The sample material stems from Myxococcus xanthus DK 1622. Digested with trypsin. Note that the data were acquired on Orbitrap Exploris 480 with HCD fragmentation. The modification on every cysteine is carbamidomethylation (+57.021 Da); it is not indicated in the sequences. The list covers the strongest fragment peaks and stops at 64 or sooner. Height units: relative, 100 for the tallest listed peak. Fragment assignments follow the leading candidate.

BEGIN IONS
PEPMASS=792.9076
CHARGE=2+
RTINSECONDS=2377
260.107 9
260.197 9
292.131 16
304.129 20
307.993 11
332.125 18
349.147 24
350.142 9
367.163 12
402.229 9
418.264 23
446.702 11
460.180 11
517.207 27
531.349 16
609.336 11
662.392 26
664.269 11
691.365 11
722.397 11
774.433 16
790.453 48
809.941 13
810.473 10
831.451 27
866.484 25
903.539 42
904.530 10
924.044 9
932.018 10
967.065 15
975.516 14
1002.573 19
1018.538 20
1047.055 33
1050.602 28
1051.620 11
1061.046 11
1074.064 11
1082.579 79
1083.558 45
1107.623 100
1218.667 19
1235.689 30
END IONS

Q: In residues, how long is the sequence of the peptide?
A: The peptide has 14 residues.

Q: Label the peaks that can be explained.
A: int QM at 260.107, y(2) at 260.197, int YQ at 292.131, b(3)-18 at 332.125, y(4) at 418.264, b(4)-18 at 460.180, b(5)-18 at 517.207, y(5) at 531.349, y(11)-18^2 at 609.336, y(6) at 662.392, b(6)-18 at 664.269, y(12)-17^2 at 691.365, y(7) at 790.453, y(8) at 903.539, y(9) at 1050.602, y(10) at 1107.623, y(11)-17 at 1218.667, y(11) at 1235.689

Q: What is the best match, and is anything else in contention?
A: {"EGYQGFIQMLSAIK": 0.99}

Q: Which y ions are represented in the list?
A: y2, y4, y5, y6, y7, y8, y9, y10 and y11.

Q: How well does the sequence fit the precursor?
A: Error in ppm: -0.7 (calculated m/z 792.9082).

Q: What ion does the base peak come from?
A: Ion: y(10). m/z: 1107.623. Corresponds to the last 10 residues (GFIQMLSAIK), charge 1+.

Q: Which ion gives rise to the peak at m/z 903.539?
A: The ion y(8) gives the peak at m/z 903.539; it corresponds to the last 8 residues (IQMLSAIK), charge 1+.